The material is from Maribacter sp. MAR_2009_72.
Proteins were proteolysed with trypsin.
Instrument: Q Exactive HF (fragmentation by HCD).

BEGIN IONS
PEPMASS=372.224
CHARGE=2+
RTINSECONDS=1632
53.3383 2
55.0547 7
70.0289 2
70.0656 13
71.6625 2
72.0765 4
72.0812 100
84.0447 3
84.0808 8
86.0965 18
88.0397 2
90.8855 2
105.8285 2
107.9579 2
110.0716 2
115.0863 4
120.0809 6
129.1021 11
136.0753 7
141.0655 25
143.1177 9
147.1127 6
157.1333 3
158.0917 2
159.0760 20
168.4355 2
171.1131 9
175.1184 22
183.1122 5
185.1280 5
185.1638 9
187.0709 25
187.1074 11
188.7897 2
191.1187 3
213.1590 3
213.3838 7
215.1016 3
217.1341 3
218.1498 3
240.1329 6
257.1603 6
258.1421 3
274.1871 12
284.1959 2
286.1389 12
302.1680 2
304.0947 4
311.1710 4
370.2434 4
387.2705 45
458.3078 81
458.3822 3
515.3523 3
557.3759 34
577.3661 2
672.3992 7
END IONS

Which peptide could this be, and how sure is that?
- ADVALVR | 0.99

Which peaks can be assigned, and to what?
mz,ion
175.1184,y1 +R
274.1871,y2 +V
387.2705,y3 +L
458.3078,y4 +A
557.3759,y5 +V
672.3992,y6 +D
187.0709,b2 +AD
286.1389,b3 +V
158.0917,y1-17
257.1603,y2-17
370.2434,y3-17
159.0760,a2
258.1421,a3
143.1177,internal-VA-28
157.1333,internal-AL-28
171.1131,internal-VA
185.1280,internal-AL
185.1638,internal-LV-28
187.1074,internal-DV-28
213.1590,internal-LV
215.1016,internal-DV
284.1959,internal-VAL
72.0812,immonium V
86.0965,immonium L/I
88.0397,immonium D